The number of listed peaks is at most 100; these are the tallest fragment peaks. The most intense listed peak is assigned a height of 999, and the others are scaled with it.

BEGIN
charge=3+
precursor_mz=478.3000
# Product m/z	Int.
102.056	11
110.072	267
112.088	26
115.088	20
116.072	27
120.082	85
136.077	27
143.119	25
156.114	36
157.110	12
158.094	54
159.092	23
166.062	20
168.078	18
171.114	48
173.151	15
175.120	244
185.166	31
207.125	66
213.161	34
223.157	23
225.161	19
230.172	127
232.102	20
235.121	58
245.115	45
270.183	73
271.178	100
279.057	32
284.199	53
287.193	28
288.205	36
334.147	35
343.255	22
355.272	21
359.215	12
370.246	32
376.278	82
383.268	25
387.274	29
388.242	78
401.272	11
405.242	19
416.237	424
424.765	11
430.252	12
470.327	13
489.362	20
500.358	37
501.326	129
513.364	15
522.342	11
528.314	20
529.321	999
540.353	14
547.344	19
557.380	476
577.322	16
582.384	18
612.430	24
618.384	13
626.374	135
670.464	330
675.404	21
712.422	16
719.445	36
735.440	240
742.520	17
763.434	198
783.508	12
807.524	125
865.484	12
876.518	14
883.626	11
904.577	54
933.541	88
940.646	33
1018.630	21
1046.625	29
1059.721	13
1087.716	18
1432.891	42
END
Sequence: (tmt)-GELPHIGLVLR
Match confidence: very strong
Molecular formula: C63[13C]4H114N17[15N]O16; Precursor error: +1.2 ppm; Cleavages seen: 10 of 10; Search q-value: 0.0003; Precursor neutral mass: 1431.878 Da; Stretches of unproven order: none
Fragment ions:
- y1, 175.120
- y2, 288.205
- y3, 387.274
- y4, 500.358
- y5, 557.380
- y6, 670.464
- y7, 807.524
- y8, 904.577
- b1, 287.193
- b2, 416.237
- b3, 529.321
- b4, 626.374
- b5, 763.434
- b6, 876.518
- b7, 933.541
- b8, 1046.625
- y1-18, 157.110
- y1-17, 158.094
- y2-17, 271.178
- y3-17, 370.246
- y5-17, 540.353
- a2, 388.242
- a3, 501.326
- a5, 735.440
- a8, 1018.630
- p, 1432.891
- IG-28 internal, 143.119
- IG internal, 171.114
- LV-28 internal, 185.166
- PH-28 internal, 207.125
- LV internal, 213.161
- PH internal, 235.121
- GLV internal, 270.183
- IGL internal, 284.199
- IGLV internal, 383.268
- E immonium, 102.056
- H immonium, 110.072
- R-17 immonium, 112.088
- intact tag, 230.172

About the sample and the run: The sample was prepared from Cupriavidus necator H16. Sample conditions: strain: H16; material: cells. Digestion enzyme: trypsin. Which instrument? Q Exactive. The software merged each recognised isotope cluster into one peak at charge 1.